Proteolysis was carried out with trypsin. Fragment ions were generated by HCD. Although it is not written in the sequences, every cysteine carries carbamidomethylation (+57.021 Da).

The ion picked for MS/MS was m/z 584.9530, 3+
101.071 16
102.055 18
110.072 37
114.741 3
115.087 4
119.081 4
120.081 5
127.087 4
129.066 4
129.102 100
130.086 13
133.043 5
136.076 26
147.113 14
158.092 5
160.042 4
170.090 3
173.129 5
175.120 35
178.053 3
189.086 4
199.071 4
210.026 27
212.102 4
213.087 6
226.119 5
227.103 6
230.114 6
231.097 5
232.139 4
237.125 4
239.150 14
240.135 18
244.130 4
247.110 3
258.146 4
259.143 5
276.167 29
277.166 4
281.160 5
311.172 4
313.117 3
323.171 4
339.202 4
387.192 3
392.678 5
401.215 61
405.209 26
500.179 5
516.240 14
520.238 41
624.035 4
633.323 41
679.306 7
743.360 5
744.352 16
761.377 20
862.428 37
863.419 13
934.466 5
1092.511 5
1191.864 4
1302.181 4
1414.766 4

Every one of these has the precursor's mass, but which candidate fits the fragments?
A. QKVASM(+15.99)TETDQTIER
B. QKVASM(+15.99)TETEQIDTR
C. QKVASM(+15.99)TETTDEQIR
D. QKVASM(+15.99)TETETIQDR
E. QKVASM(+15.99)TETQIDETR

E fits best. Matches (b and y ions) = 4 for A, 5 for B, 4 for C, 4 for D and 8 for E.

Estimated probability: 99%
What each peak is: y1 = 175.120; y2 = 276.167; y3 = 405.209; y4 = 520.238; y5 = 633.323; y6 = 761.377; y7 = 862.428; y9 = 1092.511; y1-NH3 = 158.092; y2-NH3 = 259.143; y3-H2O = 387.192; y6-H2O = 743.360; y6-NH3 = 744.352; b2-H2O = 239.150; b2-NH3 = 240.135; b2-H2O^2 = 120.081; b3-NH3 = 339.202; a1 = 101.071; internal TQ-H2O = 212.102; internal TE-H2O = 213.087; internal TQ = 230.114; internal TE = 231.097; internal VAS = 258.146; imm(E) = 102.055